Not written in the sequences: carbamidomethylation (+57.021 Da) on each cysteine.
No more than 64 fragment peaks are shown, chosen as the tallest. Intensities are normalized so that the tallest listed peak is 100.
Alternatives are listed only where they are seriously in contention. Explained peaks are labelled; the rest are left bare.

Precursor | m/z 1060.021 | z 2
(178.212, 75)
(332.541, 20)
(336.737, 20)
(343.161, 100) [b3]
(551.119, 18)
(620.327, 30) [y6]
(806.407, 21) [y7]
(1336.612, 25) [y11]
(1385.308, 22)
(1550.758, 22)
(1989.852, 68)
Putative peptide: IDNLLDVTENWWGSTVEK (prob. 60%)
Observed mass: 2118.027 Da

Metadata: The study's record names Spodoptera frugiperda and Trichoplusia ni. Experimental condition: strain: High Five; material: cells; extract: tryptic peptides, high pH reversed-phase prefractionated; method: MaxQuant Andromeda peak list, HCD FTMS. Protein digestion was performed with trypsin. Multiply charged fragments may be listed at their singly charged m/z, since the data were charge-deconvoluted.